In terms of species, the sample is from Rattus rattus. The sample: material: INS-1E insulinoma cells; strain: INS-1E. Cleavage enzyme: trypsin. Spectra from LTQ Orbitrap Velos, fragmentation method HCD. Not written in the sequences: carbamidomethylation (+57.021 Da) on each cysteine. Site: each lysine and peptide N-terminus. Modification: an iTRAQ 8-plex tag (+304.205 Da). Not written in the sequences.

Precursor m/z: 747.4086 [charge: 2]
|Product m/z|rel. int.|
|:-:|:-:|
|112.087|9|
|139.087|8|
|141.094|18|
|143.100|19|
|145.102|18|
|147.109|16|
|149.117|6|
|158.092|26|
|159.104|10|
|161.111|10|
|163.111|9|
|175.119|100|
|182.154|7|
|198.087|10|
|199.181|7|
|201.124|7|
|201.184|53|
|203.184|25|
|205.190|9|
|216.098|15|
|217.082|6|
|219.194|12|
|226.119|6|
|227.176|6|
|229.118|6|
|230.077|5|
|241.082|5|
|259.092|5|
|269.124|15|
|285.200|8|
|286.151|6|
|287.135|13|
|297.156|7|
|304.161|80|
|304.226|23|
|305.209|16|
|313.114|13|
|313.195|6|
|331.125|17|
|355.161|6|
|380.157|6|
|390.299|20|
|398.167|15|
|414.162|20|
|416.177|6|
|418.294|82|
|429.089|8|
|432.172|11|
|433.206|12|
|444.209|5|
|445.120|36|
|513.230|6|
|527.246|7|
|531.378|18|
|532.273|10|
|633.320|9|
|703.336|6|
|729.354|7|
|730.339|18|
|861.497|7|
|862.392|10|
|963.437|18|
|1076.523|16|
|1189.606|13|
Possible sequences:
* LITDNTVEER (prob. 99%)
Chemical formula: C56[13C]7H108N17[15N]O23 | Bond coverage: 8 of 9
Ions assigned:
175.12	y1
418.29	b1
304.16	y2
158.09	y1-NH3
390.30	a1
730.34	y6-NH3
531.38	b2
963.44	y8
331.13	internal-TDN
305.21	cleaved tag
1076.52	y9
216.10	internal-NT
287.14	y2-NH3
313.11	internal-TDN-H2O
433.21	y3
432.17	internal-TDNT
532.27	y4
198.09	internal-NT-H2O
862.39	y7
112.09	immonium R-NH3
633.32	y5
861.50	b5
201.12	internal-TV
729.35	y6-H2O
217.08	internal-TD
286.15	y2-H2O
229.12	internal-VE
416.18	y3-NH3
241.08	internal-EE-H2O
444.21	internal-ITDN
230.08	internal-DN
259.09	internal-EE